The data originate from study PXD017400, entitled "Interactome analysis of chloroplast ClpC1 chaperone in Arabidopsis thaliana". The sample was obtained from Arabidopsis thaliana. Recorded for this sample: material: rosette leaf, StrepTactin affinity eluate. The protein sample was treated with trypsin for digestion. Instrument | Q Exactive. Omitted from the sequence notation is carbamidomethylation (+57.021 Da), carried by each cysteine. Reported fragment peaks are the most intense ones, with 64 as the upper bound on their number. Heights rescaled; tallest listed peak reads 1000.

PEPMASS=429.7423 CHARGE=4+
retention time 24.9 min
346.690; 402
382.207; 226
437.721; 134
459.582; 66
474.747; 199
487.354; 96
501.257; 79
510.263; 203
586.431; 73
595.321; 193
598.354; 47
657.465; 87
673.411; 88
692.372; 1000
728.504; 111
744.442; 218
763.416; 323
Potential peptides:
1) NLIKEVAGQAPYEKR: high, 90%
Modified residues: none | Error: +2.0 ppm | Bonds covered: 6 of 14 | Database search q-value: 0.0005 | Order taken from the database: N1-E5, G8-Q9, Y12-R15
Ion assignments:
y5	692.372
y5(2+)	346.690
y6	763.416
y6(2+)	382.207
y9(2+)	510.263
y8(2+)	474.747
y4	595.321
y7-NH3(2+)	437.721
y9-H2O(2+)	501.257
b5	598.354